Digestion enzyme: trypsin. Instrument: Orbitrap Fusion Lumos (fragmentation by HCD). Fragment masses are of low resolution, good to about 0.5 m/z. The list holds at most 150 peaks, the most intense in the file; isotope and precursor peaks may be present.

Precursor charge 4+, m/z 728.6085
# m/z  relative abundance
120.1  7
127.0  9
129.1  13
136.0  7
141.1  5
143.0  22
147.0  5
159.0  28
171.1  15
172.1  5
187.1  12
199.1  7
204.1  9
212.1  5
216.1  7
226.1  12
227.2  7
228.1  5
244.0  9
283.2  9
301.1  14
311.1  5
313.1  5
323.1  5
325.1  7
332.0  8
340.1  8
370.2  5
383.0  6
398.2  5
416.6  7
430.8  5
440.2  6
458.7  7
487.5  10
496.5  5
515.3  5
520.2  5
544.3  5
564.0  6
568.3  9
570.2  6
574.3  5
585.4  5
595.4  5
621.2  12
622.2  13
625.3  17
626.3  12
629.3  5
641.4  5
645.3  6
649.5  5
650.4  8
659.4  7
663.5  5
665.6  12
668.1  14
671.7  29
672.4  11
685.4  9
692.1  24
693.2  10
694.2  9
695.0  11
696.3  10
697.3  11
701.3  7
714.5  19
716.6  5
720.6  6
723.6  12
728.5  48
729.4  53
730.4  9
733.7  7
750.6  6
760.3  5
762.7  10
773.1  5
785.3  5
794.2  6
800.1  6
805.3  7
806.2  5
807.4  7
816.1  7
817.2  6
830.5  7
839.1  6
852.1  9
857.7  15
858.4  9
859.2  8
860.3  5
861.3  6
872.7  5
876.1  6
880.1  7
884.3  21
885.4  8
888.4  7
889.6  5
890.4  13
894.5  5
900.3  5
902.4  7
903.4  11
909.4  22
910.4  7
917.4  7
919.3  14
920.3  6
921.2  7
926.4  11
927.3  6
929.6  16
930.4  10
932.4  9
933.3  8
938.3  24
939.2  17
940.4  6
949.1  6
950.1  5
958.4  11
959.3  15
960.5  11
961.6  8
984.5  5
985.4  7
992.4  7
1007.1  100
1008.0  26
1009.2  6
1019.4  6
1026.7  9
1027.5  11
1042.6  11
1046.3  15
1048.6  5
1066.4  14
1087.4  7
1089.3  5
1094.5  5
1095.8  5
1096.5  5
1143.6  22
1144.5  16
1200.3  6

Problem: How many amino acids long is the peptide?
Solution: 28 residues.

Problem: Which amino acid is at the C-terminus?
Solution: Residue: lysine (K).

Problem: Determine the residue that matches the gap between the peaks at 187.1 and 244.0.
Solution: Delta = 56.9; match: glycine (G) (residue mass 57.0).

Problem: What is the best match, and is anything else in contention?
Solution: VSGPGVEPHGVEPNKPTYFNIAC(cam)EGAGK
Probability: 0.99
Close rivals: none

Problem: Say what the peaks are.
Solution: 147.0: y1 | 204.1: y2 | 332.0: y4 | 621.2: y6 | 692.1: y7 | 805.3: y8 | 919.3: y9 | 1066.4: y10 | 714.5: y13(2+) | 1026.7: y19(2+) | 1143.6: y21(2+) | 938.3: y27(3+) | 187.1: b2 | 244.0: b3 | 398.2: b5 | 917.4: b10 | 226.1: b3-18 | 159.0: a2 | 120.1: immonium F | 136.0: immonium Y | 693.2: y7 isotope | 920.3: y9 isotope

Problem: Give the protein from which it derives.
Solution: Calponin-homology (CH) domain-containing protein (A0A913WYH0), residues 1251 to 1278; the same sequence is also encoded elsewhere (other genes: 1).

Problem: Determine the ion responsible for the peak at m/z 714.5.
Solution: m/z 714.5 is assigned as y13(2+), that is, the last 13 residues (PTYFNIACEGAGK), charge 2+.

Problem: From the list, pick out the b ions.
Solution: b2, b3, b5 and b10.

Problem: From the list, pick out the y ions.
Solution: y1, y2, y4, y6, y7, y8, y9, y10, y13, y19, y21 and y27.